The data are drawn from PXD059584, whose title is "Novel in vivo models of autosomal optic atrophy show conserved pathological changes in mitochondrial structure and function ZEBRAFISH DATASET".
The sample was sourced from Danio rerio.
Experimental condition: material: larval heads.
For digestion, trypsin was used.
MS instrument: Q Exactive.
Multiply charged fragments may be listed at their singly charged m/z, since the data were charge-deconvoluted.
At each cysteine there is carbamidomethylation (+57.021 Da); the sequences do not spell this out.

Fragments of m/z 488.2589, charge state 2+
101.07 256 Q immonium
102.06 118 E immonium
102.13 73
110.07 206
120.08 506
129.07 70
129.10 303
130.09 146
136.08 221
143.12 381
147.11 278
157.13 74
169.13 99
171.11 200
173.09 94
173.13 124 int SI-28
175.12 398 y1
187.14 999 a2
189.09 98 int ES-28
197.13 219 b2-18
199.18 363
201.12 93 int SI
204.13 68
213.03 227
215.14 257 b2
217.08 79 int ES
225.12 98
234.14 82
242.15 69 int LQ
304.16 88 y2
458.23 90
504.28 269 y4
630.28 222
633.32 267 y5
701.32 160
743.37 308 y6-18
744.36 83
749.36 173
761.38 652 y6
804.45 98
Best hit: TLQESIER
Match probability: 99%
Other candidates: none found
Chemical formula: C40H70N12O16
Error: -0.0 ppm
Intensity explained: 50%
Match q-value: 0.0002
Source protein: Annexin (anxa3b, A8E5E5)
Location: 239-246
Protein's organism: Danio rerio
Measured neutral mass: 974.503 Da
Stretches of unproven order: T1-L2, S5-I6